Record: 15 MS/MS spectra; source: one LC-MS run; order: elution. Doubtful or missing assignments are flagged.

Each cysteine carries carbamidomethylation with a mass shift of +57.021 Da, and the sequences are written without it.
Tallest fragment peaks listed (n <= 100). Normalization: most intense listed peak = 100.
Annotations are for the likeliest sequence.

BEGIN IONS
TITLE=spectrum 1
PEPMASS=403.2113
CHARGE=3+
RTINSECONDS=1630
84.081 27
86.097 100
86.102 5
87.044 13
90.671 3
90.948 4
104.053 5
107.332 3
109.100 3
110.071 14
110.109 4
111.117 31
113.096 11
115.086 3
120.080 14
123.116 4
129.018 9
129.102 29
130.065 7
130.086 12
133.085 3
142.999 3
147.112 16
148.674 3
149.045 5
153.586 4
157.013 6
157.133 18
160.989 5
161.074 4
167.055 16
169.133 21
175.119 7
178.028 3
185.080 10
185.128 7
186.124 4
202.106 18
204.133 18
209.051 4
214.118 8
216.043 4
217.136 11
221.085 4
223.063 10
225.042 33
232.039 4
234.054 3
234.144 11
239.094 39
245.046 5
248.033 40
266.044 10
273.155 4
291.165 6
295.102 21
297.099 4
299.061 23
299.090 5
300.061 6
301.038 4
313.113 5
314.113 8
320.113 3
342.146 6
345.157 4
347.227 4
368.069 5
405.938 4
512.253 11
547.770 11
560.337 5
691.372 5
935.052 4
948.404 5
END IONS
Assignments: 147.112 is y1, 204.133 is y2, 291.165 is y3, 512.253 is y10^2, 547.770 is y11^2, 185.128 is b2, 129.102 is y1-H2O, 130.086 is y1-NH3, 186.124 is y2-H2O, 273.155 is y3-H2O, 157.133 is a2, 84.081 is immonium K-NH3, 86.097 is immonium L/I, 104.053 is immonium M, 120.080 is immonium F
Putative IDs:
1) LAGMRPGSFSGK (prob. 85%)
Modifications: none; Formula: C52H86N16O15S; Calculated mass: 1206.6179 Da; Source protein: histidine kinase (NITMOv2_3271, A0A0K2GFN3); Protein's organism: Nitrospira moscoviensis

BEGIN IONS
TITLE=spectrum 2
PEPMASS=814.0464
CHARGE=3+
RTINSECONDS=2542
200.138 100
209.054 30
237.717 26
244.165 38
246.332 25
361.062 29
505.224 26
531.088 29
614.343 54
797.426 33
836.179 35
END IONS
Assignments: 244.165 is y2, 614.343 is y6, 200.138 is a2
Putative IDs:
1) NLTDMQMHMHHALEHPTATPK (prob. 60%)

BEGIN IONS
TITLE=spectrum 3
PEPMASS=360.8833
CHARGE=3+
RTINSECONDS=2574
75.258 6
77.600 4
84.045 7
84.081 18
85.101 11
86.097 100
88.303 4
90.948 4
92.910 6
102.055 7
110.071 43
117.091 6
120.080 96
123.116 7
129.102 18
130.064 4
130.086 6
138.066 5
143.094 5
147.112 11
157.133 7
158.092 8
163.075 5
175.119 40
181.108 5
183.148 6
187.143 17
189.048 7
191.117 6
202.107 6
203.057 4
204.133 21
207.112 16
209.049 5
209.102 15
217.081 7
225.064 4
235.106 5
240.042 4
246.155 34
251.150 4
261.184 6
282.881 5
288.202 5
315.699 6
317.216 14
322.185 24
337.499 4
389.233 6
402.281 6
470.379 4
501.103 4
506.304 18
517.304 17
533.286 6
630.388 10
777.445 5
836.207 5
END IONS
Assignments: 147.112 is y1, 204.133 is y2, 317.216 is y3, 533.286 is y5, 322.185 is b3, 129.102 is y1-H2O, 130.086 is y1-NH3, 157.133 is a2, 84.045 is immonium E-H2O, 84.081 is immonium K-NH3, 86.097 is immonium L/I, 102.055 is immonium E, 110.071 is immonium H
Putative IDs:
1) LAHLLSELGK (prob. 80%)

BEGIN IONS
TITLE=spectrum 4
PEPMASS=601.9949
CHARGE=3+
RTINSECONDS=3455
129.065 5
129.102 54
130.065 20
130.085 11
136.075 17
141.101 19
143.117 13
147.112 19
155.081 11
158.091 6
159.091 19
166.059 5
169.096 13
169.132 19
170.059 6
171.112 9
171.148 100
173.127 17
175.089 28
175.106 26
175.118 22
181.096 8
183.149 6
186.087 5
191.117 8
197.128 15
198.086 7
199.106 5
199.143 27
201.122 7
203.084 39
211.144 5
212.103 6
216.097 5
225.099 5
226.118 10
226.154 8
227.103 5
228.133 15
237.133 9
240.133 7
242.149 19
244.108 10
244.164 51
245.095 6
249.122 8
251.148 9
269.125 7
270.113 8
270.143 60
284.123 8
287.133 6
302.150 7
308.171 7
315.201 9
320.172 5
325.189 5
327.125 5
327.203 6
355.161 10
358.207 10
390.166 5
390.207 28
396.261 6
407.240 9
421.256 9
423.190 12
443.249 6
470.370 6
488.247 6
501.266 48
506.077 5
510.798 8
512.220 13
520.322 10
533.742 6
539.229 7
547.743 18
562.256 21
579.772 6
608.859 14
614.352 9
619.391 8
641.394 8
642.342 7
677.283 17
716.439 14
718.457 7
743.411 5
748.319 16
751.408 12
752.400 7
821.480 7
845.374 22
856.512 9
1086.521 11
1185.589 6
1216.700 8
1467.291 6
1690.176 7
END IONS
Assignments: 175.118 is y1, 390.207 is y4, 562.256 is y6, 677.283 is y7, 748.319 is y8, 845.374 is y9, 423.190 is y9^2, 1086.521 is y12, 1185.589 is y13, 199.143 is b2, 619.391 is b6, 718.457 is b7, 158.091 is y1-NH3, 171.148 is a2, 198.086 is int. GAS-H2O, 216.097 is int. GAS, 240.133 is int. APA, 242.149 is int. GIA, 284.123 is int. PAD, 308.171 is int. GIH, 355.161 is int. APAD, 407.240 is int. GIHV, 421.256 is int. LGIH
Putative IDs:
1) VVLGIHVGIAPADGDGASR (prob. 98%)
Modifications: none; Formula: C78H130N24O25; Calculated mass: 1802.9639 Da; Source protein: Uncharacterized protein (NITMOv2_1264, A0A0K2GAR3); Protein's organism: Nitrospira moscoviensis

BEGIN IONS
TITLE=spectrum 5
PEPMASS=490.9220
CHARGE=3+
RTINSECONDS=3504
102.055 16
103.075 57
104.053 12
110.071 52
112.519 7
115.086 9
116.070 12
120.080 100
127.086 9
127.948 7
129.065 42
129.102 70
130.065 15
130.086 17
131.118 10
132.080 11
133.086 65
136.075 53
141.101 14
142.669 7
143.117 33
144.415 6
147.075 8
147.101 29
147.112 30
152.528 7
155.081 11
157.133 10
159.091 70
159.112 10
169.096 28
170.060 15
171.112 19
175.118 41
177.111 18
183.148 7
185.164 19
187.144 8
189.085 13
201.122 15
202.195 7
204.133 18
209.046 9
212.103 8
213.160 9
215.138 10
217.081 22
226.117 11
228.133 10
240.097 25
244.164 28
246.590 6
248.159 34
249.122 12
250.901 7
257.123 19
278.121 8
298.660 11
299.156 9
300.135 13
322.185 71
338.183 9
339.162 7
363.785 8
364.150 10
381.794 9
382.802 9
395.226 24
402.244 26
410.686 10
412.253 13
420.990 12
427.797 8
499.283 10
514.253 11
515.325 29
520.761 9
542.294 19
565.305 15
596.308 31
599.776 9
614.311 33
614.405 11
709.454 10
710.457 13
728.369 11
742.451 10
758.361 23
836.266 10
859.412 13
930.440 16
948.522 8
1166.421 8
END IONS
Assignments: 147.112 is y1, 248.159 is y2, 395.226 is y3, 542.294 is y4, 758.361 is y6, 129.102 is y1-H2O, 130.086 is y1-NH3, 116.070 is y2-NH3^2, 520.761 is y9-NH3^2, 596.308 is b5-H2O, 298.660 is b5-H2O^2, 299.156 is b5-NH3^2, 102.055 is immonium E, 120.080 is immonium F
Putative IDs:
1) QREISVSEFFTK (prob. 85%)
Modifications: none; Formula: C66H103N17O21; Calculated mass: 1469.7514 Da; Source protein: Type 2 DNA topoisomerase 6 subunit B (top6B, A0A0K2GCK6); Protein's organism: Nitrospira moscoviensis

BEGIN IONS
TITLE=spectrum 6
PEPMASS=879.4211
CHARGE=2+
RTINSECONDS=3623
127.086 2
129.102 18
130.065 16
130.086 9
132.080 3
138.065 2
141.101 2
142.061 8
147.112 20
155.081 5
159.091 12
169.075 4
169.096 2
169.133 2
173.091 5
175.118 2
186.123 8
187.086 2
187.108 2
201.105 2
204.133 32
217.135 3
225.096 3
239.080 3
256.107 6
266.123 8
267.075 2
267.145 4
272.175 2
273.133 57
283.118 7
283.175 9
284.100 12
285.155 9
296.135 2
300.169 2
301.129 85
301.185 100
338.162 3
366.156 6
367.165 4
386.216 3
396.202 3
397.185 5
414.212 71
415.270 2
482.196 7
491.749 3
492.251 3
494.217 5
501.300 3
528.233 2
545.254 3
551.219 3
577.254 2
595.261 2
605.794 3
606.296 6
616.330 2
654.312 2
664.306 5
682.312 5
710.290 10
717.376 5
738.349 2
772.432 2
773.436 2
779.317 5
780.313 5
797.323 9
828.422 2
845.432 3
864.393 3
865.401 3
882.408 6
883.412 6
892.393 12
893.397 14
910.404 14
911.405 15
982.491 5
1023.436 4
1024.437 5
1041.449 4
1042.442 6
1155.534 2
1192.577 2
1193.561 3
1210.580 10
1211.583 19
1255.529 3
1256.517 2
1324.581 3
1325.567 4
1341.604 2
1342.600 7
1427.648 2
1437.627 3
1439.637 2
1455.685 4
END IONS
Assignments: nothing assigned
Putative IDs: unassigned
Several fragments fit a peptide of similar m/z: NWLMPMHQTDSLPGK [z=2] - 147.112 is y1, 204.133 is y2, 301.129 is b2, 301.185 is y3, 414.212 is b3, 501.300 is y5, 545.254 is b4, 616.330 is y6, 717.376 is y7, 845.432 is y8, 910.404 is b7, 982.491 is y9, 1210.580 is y11

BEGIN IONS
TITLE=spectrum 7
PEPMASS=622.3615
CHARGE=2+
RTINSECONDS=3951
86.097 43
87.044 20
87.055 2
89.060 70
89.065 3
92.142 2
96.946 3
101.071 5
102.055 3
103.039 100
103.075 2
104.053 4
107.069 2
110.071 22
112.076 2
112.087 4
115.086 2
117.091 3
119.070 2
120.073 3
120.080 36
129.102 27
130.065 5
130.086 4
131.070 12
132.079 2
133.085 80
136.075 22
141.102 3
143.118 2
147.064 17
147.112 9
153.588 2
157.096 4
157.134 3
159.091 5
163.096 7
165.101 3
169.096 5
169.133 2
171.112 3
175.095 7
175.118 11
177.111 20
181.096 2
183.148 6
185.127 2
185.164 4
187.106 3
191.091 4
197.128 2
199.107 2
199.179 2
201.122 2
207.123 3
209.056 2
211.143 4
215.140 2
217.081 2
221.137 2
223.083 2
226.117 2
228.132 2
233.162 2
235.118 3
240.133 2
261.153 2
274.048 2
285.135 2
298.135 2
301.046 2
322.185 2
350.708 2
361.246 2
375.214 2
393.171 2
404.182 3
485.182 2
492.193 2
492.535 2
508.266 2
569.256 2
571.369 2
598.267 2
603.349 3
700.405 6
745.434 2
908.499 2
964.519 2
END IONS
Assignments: nothing assigned
Putative IDs: none found

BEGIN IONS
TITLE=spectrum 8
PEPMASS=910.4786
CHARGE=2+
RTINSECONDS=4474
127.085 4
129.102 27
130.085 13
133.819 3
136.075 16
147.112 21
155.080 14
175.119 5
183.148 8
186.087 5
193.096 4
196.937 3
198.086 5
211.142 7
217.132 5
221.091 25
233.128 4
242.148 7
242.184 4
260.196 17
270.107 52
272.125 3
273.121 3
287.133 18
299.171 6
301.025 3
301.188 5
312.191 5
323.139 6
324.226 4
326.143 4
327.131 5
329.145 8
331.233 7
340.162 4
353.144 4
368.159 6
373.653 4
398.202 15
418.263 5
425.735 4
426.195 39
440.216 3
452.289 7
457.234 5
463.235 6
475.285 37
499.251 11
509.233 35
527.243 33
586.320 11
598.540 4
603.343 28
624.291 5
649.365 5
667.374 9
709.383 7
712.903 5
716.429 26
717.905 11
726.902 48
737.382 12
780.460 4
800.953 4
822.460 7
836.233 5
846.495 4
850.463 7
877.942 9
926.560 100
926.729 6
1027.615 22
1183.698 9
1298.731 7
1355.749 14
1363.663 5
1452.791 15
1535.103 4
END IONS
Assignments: nothing assigned
Putative IDs: not identified

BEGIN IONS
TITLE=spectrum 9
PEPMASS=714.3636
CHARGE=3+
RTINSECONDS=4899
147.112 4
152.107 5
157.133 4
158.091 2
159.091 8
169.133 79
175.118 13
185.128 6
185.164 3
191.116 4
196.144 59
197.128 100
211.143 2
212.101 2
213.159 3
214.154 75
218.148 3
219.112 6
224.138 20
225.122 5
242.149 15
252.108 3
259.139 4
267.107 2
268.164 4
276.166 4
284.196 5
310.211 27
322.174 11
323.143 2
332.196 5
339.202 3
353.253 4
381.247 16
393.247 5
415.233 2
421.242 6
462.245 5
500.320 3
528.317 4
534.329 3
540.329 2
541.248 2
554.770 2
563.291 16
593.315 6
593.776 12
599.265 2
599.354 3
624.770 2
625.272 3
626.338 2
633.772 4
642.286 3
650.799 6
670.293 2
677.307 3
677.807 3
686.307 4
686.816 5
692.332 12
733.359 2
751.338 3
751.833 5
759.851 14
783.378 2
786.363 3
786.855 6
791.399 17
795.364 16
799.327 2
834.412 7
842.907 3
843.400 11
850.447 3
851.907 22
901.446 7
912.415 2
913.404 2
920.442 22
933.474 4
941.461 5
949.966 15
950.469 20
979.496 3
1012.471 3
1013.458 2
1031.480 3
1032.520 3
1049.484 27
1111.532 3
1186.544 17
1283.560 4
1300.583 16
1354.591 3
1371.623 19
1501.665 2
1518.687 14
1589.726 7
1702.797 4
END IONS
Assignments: 175.118 is y1, 276.166 is y2, 462.245 is y3, 563.291 is y4, 692.332 is y5, 791.399 is y6, 920.442 is y7, 1049.484 is y8, 1186.544 is y9, 593.776 is y9^2, 1300.583 is y10, 650.799 is y10^2, 1371.623 is y11, 686.307 is y11^2, 1518.687 is y12, 759.851 is y12^2, 1589.726 is y13, 795.364 is y13^2, 1702.797 is y14, 851.907 is y14^2, 901.446 is y15^2, 949.966 is y16^2, 242.149 is b2, 339.202 is b3, 158.091 is y1-NH3, 259.139 is y2-NH3, 1031.480 is y8-H2O, 1283.560 is y10-NH3, 642.286 is y10-NH3^2, 1354.591 is y11-NH3, 677.307 is y11-H2O^2, 677.807 is y11-NH3^2, 1501.665 is y12-NH3, 751.338 is y12-NH3^2, 786.363 is y13-H2O^2, 786.855 is y13-NH3^2, 842.907 is y14-H2O^2, 843.400 is y14-NH3^2, 941.461 is y16-NH3^2, 224.138 is b2-H2O, 225.122 is b2-NH3, 322.174 is b3-NH3, 421.242 is b4-NH3, 534.329 is b5-NH3, 214.154 is a2, 157.133 is int. LA-CO, 169.133 is int. PV-CO, 185.128 is int. LA, 185.164 is int. VL-CO, 191.116 is int. AF-CO, 197.128 is int. PV, 211.143 is int. LP, 213.159 is int. VL, 219.112 is int. AF, 252.108 is int. NH, 267.107 is int. HE, 284.196 is int. VLA, 310.211 is int. LPV, 323.143 is int. ANH, 332.196 is int. LAF, 381.247 is int. PVLA, 528.317 is int. PVLAF, 599.354 is int. PVLAFA, 159.091 is immonium W, 751.833 is y12-NH3^2 iso1, 950.469 is y16^2 iso1
Putative IDs:
1) QLPVLAFANHEEVETWTR at M+1 (prob. 90%)
Modifications: none; Formula: C97H146N26O29; Calculated mass: 2139.0749 Da

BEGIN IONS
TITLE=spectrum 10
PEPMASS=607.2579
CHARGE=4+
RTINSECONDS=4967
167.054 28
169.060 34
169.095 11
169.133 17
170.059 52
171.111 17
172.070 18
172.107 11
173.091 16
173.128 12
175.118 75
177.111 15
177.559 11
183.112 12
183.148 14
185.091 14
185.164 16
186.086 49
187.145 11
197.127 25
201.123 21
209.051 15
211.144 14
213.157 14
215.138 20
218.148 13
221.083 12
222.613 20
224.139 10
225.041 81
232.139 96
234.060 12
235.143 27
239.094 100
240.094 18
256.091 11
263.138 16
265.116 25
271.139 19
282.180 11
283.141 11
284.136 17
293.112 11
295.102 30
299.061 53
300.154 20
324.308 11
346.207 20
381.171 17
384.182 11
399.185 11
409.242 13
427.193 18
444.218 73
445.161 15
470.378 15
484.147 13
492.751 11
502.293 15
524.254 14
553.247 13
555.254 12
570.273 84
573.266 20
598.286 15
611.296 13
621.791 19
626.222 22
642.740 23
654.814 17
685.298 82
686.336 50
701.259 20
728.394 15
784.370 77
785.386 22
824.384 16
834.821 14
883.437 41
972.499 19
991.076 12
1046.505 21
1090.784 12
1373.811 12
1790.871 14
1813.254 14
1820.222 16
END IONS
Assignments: nothing assigned
Putative IDs: unassigned

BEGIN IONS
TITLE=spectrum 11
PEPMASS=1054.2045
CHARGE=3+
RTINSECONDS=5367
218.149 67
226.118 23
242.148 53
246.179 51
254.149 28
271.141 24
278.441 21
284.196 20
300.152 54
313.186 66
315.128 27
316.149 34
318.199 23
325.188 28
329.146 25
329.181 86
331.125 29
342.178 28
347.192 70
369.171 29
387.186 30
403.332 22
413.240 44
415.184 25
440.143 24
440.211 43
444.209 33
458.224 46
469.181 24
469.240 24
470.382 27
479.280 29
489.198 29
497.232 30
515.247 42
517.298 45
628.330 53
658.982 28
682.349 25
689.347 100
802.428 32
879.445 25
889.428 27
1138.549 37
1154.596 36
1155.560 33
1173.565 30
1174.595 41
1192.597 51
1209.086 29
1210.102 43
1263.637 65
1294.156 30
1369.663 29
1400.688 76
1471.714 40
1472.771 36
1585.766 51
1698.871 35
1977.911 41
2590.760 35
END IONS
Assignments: nothing assigned
Putative IDs: no confident match
Several fragments fit a peptide of similar m/z: LALDSAGIAAAQVDYINAHATSTTIGDAVEAK [z=3] - 218.149 is y2, 347.192 is y3, 413.240 is b4, 517.298 is y5, 628.330 is b7, 689.347 is y7, 802.428 is y8, 1263.637 is y13, 1698.871 is y17

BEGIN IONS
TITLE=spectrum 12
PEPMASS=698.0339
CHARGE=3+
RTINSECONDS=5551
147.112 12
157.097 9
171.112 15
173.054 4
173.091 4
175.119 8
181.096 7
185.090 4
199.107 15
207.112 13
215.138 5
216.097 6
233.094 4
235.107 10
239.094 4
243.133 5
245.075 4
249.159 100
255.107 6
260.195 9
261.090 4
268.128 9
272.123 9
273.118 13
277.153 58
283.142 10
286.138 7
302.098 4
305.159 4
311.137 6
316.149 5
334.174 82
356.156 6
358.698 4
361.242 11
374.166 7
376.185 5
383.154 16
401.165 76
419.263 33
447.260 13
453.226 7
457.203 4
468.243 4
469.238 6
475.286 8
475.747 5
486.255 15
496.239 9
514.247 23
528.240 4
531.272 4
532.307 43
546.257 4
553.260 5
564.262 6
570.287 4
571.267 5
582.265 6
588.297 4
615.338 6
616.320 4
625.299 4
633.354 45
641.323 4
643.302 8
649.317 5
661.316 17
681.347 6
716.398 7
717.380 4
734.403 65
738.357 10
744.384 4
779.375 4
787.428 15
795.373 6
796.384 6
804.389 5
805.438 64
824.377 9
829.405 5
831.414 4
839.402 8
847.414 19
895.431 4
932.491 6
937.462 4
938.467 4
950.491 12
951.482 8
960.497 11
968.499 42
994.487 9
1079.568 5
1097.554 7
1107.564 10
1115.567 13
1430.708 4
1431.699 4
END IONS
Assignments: nothing assigned
Putative IDs: no confident match

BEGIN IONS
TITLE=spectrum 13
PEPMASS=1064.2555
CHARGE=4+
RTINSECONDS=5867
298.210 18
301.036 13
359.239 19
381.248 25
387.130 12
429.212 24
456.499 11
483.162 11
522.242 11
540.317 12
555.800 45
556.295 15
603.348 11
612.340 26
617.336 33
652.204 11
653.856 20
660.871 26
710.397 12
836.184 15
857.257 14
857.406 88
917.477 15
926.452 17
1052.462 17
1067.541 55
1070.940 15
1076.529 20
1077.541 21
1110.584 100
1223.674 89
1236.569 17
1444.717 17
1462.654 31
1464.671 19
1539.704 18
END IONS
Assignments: nothing assigned
Putative IDs: not identified

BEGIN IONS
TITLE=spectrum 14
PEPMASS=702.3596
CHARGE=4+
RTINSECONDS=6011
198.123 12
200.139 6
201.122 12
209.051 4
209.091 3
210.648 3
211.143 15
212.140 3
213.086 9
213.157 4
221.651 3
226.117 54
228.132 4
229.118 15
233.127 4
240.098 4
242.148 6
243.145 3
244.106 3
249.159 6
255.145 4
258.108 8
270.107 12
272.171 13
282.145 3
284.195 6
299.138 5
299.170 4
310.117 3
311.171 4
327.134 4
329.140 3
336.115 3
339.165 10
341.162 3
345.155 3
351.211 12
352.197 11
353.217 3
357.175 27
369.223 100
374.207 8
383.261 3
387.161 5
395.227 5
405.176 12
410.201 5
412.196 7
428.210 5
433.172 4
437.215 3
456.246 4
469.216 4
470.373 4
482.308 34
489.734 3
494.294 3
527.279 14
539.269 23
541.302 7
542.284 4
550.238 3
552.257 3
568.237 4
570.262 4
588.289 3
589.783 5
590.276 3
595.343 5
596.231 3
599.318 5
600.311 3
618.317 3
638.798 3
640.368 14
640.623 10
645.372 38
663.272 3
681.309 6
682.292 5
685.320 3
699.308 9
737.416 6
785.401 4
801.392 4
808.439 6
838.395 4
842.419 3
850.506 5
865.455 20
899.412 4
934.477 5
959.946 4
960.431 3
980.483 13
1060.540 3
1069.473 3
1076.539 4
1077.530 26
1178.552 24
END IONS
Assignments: nothing assigned
Putative IDs: no confident match

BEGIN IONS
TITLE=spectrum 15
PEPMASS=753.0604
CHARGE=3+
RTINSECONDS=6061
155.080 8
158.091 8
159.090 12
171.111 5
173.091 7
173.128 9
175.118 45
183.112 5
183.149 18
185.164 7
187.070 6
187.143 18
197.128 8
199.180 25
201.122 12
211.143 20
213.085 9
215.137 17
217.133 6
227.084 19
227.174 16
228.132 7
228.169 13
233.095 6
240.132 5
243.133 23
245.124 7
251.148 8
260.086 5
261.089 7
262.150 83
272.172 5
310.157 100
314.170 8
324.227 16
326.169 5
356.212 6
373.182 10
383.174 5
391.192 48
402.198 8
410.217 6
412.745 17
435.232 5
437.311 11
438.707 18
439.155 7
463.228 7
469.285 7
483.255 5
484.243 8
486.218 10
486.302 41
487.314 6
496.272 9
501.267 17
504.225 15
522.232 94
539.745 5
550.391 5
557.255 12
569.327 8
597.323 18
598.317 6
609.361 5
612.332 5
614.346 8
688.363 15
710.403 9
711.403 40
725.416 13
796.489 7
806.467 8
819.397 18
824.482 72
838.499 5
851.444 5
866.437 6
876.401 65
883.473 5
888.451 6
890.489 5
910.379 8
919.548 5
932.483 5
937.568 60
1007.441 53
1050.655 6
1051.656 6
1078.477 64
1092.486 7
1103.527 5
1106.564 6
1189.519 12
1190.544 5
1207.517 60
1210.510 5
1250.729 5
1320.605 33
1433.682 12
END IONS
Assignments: nothing assigned
Putative IDs: not identified

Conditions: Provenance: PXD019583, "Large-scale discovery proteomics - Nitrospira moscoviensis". Sample species: Nitrospira moscoviensis. Proteolytic enzyme: trypsin. Instrument = Q Exactive.